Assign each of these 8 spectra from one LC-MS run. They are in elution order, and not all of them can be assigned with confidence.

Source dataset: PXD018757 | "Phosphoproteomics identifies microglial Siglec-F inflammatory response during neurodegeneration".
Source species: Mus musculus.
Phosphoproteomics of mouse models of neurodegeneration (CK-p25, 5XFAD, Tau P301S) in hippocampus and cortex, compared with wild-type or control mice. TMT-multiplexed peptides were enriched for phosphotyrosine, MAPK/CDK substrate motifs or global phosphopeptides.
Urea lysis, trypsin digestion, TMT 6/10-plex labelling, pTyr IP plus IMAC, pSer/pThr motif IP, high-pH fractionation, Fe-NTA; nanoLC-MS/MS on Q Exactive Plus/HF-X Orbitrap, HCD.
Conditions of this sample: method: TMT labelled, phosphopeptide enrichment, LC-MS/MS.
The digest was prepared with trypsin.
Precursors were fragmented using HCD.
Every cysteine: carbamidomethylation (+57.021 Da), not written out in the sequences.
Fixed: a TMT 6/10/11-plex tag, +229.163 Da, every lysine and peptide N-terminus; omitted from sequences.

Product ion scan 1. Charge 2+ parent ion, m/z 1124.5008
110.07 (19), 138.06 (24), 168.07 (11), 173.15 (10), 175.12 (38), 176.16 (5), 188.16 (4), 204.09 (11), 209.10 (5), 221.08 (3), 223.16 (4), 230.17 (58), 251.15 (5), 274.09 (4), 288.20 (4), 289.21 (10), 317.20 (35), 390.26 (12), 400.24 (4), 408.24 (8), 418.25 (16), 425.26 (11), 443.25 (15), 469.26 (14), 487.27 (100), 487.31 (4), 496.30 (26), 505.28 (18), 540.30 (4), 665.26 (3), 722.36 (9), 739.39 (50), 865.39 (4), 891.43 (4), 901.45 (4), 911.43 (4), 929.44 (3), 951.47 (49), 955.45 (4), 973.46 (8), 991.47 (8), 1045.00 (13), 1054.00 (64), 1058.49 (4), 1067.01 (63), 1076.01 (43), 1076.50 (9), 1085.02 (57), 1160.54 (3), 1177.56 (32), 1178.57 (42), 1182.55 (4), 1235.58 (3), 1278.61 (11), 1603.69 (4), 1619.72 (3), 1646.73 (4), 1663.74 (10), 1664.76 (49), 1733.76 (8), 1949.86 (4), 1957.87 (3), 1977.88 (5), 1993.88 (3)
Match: STS[Phospho]PCQTPEPDNEAHIR
Match confidence: 0.98
Explained intensity: 54%
What each peak is: 175.12 (y1) | 288.20 (y2) | 425.26 (y3) | 496.30 (y4) | 739.39 (y6) | 951.47 (y8) | 1177.56 (y10) | 1278.61 (y11) | 1663.74 (y14) | 317.20 (b1) | 418.25 (b2) | 408.24 (y3-NH3) | 722.36 (y6-NH3) | 1160.54 (y10-NH3) | 1646.73 (y14-NH3) | 400.24 (b2-H2O) | 487.27 (b3-H3PO4) | 973.46 (b7-H3PO4) | 289.21 (a1) | 390.26 (a2) | 209.10 (internal AH) | 223.16 (internal HI-CO) | 251.15 (internal HI) | 110.07 (immonium H) | 230.17 (cleaved tag) | 1178.57 (y10 13C)

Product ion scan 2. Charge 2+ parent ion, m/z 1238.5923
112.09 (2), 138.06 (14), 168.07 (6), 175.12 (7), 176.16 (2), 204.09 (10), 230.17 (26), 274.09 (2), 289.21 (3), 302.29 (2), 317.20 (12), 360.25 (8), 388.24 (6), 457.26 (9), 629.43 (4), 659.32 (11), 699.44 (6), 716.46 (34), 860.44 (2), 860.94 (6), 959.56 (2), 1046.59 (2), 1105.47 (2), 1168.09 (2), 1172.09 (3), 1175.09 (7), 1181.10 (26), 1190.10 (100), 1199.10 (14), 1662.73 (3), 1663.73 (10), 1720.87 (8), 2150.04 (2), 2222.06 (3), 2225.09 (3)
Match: SAS[Phospho]SDTSEELNSQDSPKR
Match confidence: 0.80
Alternatives: SASS[Phospho]DTSEELNSQDSPKR, probability 0.20
Positional isomers that this scan does not fully resolve.
What each peak is for the leading candidate: 175.12 (y1) | 629.43 (y3) | 716.46 (y4) | 959.56 (y6) | 1046.59 (y7) | 860.44 (y13 2+) | 317.20 (b1) | 388.24 (b2) | 699.44 (y4-NH3) | 457.26 (b3-H3PO4) | 659.32 (b5-H3PO4) | 1662.73 (b14-H3PO4) | 289.21 (a1) | 360.25 (a2) | 112.09 (immonium R-NH3) | 230.17 (cleaved tag)

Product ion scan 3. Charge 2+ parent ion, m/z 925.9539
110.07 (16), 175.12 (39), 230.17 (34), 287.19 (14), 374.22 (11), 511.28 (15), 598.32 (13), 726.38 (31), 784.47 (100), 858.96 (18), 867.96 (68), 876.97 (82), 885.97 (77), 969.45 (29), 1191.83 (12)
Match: GSHSQSSS[Phospho]PGALTLGR
Match confidence: 0.80
Alternatives: GSHSQSS[Phospho]SPGALTLGR, probability 0.05; GSHSQS[Phospho]SSPGALTLGR, probability 0.05
Positional isomers that this scan does not fully resolve.
What each peak is for the leading candidate: 175.12 (y1) | 784.47 (y8) | 287.19 (b1) | 374.22 (b2) | 511.28 (b3) | 598.32 (b4) | 726.38 (b5) | 969.45 (b8-H3PO4) | 876.97 (precursor-H3PO4 2+) | 110.07 (immonium H) | 230.17 (cleaved tag)

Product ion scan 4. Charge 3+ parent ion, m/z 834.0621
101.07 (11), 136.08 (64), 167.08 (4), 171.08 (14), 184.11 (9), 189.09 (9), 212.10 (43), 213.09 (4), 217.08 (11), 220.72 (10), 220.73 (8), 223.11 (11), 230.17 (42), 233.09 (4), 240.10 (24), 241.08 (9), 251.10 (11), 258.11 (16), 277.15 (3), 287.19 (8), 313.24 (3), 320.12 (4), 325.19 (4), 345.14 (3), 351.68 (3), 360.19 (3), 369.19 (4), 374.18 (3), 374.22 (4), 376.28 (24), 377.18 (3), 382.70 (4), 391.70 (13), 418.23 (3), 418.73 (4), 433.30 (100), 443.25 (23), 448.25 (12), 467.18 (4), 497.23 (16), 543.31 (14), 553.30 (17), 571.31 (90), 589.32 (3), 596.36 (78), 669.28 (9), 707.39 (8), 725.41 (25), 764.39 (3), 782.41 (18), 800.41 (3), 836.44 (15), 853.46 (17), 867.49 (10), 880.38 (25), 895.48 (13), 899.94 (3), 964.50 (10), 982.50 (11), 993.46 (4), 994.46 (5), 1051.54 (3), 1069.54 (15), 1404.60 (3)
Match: GSS[Phospho]QPNLSTSYSEQEYGK
Match confidence: 0.98
Explained intensity: 82%
What each peak is: 376.28 (y1) | 433.30 (y2) | 596.36 (y3) | 725.41 (y4) | 853.46 (y5) | 982.50 (y6) | 1069.54 (y7) | 287.19 (b1) | 374.22 (b2) | 669.28 (b4) | 880.38 (b6) | 993.46 (b7) | 707.39 (y4-H2O) | 836.44 (y5-NH3) | 418.23 (y5-H2O 2+) | 964.50 (y6-H2O) | 1051.54 (y7-H2O) | 443.25 (b3-H3PO4) | 571.31 (b4-H3PO4) | 782.41 (b6-H3PO4) | 895.48 (b7-H3PO4) | 171.08 (internal ST-H2O) | 184.11 (internal PN-CO) | 189.09 (internal ST) | 212.10 (internal PN) | 217.08 (internal SE) | 223.11 (internal SY-CO) | 233.09 (internal SY-H2O) | 240.10 (internal EQ-H2O) | 251.10 (internal SY) | 258.11 (internal EQ) | 325.19 (internal PNL) | 345.14 (internal SEQ) | 467.18 (internal SYSE) | 101.07 (immonium Q) | 136.08 (immonium Y) | 230.17 (cleaved tag) | 994.46 (b7 13C)

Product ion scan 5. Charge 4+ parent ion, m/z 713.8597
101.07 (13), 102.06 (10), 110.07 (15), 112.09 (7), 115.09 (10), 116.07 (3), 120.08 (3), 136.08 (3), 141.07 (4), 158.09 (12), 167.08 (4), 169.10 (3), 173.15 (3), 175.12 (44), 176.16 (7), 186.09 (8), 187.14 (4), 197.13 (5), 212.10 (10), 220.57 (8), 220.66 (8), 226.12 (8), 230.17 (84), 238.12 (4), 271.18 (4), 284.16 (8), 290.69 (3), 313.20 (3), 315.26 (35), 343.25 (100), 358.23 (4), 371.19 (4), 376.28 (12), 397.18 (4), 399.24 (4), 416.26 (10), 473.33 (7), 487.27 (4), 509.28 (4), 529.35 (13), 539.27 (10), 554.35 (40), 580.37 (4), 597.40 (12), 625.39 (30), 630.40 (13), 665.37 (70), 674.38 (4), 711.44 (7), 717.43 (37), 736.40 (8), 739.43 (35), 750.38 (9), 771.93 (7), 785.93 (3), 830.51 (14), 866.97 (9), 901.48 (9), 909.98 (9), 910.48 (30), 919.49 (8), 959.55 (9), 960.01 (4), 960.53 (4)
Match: IPNANVS[Phospho]GSHRGS[Phospho]VQELSTIQIR
Match confidence: 0.50
Alternatives: IPNANVSGS[Phospho]HRGS[Phospho]VQELSTIQIR, probability 0.30; IPNANVS[Phospho]GS[Phospho]HRGSVQELSTIQIR, probability 0.20
Positional isomers that this scan does not fully resolve.
What each peak is for the leading candidate: 175.12 (y1) | 416.26 (y3) | 529.35 (y4) | 630.40 (y5) | 717.43 (y6) | 830.51 (y7) | 959.55 (y8) | 343.25 (b1) | 554.35 (b3) | 625.39 (b4) | 739.43 (b5) | 158.09 (y1-NH3) | 271.18 (y2-NH3) | 399.24 (y3-NH3) | 315.26 (a1) | 597.40 (a4) | 711.44 (a5) | 186.09 (internal NA) | 212.10 (internal PN) | 371.19 (internal QEL) | 397.18 (internal PNAN) | 101.07 (immonium Q) | 102.06 (immonium E) | 110.07 (immonium H) | 112.09 (immonium R-NH3) | 230.17 (cleaved tag)

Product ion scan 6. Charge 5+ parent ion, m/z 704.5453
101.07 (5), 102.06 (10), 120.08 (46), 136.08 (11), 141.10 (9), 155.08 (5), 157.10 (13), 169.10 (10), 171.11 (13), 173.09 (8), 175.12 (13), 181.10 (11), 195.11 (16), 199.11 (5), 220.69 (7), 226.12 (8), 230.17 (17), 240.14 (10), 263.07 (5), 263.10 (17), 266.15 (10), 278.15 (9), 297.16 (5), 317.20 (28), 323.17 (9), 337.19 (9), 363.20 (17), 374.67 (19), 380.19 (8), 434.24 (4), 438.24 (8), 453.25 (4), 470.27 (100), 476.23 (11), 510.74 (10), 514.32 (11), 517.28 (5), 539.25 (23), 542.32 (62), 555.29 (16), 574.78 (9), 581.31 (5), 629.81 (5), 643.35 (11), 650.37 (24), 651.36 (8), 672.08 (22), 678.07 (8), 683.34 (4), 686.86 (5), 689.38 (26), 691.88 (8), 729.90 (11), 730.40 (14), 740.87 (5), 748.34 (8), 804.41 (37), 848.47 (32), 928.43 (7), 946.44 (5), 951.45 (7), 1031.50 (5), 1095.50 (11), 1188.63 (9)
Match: SPGAFDM[Oxidation]SGVGGSLAESVGSPPPAATPTPT[Phospho]PPTR
Match confidence: 0.90
Explained intensity: 76%
What each peak is: 175.12 (y1) | 470.27 (y4) | 748.34 (y6) | 374.67 (y6 2+) | 946.44 (y8) | 740.87 (y14 2+) | 317.20 (b1) | 542.32 (b4) | 689.38 (b5) | 804.41 (b6) | 951.45 (b7) | 1095.50 (b9) | 453.25 (y4-NH3) | 650.37 (y6-H3PO4) | 848.47 (y8-H3PO4) | 928.43 (y8-H2O) | 643.35 (y13-H3PO4 2+) | 683.34 (y13-H2O 2+) | 691.88 (y14-H3PO4 2+) | 1031.50 (b9-CH4SO) | 514.32 (a4) | 141.10 (internal PA-CO) | 155.08 (internal PG) | 157.10 (internal GV) | 169.10 (internal PA) | 171.11 (internal TP-CO) | 173.09 (internal AT) | 181.10 (internal TP-H2O) | 195.11 (internal PP) | 199.11 (internal TP) | 226.12 (internal PGA) | 240.14 (internal PAA) | 263.07 (internal DM[Oxidation]) | 263.10 (internal FD) | 266.15 (internal PPA) | 337.19 (internal PPAA) | 363.20 (internal PPPA) | 434.24 (internal PPPAA) | 438.24 (internal PPAAT) | 102.06 (immonium E) | 120.08 (immonium F) | 230.17 (cleaved tag)

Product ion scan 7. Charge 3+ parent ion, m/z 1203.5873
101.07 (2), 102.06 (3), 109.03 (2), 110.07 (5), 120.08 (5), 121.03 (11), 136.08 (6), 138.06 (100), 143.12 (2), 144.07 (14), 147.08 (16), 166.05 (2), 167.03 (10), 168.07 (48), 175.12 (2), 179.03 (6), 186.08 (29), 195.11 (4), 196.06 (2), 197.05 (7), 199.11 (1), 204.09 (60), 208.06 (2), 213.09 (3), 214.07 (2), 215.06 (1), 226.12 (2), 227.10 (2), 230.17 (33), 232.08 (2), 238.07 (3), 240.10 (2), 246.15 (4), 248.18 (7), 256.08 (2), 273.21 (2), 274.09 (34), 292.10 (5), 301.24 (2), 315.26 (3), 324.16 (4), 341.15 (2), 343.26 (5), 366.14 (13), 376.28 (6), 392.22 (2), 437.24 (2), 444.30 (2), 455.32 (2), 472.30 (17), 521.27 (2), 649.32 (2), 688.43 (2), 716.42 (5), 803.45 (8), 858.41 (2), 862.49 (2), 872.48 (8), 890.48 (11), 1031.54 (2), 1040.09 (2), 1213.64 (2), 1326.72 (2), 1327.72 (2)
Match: IEPFSSPPELPDVM[Oxidation]KPQDSGGS[Phospho]ANEQAVQ
Match confidence: 0.50
Alternatives: IEPFSSPPELPDVM[Oxidation]KPQDS[Phospho]GGSANEQAVQ, probability 0.40
Positional isomers that this scan does not fully resolve.
What each peak is for the leading candidate: 147.08 (y1) | 246.15 (y2) | 343.26 (b1) | 472.30 (b2) | 716.42 (b4) | 803.45 (b5) | 890.48 (b6) | 1213.64 (b9) | 1326.72 (b10) | 872.48 (b6-H2O) | 315.26 (a1) | 444.30 (a2) | 688.43 (a4) | 862.49 (a6) | 101.07 (immonium Q) | 102.06 (immonium E) | 120.08 (immonium F) | 230.17 (cleaved tag) | 1327.72 (b10 13C)

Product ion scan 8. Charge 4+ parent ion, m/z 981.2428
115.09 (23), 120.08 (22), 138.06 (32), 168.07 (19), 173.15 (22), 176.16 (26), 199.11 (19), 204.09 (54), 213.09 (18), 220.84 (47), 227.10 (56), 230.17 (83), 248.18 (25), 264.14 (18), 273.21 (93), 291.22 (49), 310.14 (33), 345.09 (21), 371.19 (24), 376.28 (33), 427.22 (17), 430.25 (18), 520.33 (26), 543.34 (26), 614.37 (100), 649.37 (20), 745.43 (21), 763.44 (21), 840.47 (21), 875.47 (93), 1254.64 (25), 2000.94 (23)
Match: AELAPETTET[Phospho]PVETPETVQATDLSLNPEEGSK
Match confidence: 0.35
Alternatives: AELAPET[Phospho]TETPVETPETVQATDLSLNPEEGSK, probability 0.15; AELAPETT[Phospho]ETPVETPETVQATDLSLNPEEGSK, probability 0.15; AELAPETTETPVET[Phospho]PETVQATDLSLNPEEGSK, probability 0.10; something else, probability 0.25
Positional isomers that this scan does not fully resolve.
What each peak is for the leading candidate: 376.28 (y1) | 520.33 (y3) | 649.37 (y4) | 875.47 (y6) | 430.25 (b2) | 543.34 (b3) | 614.37 (b4) | 840.47 (b6) | 1254.64 (b10-H3PO4) | 273.21 (a1) | 199.11 (internal TP) | 227.10 (internal PE) | 427.22 (internal PVET) | 230.17 (cleaved tag)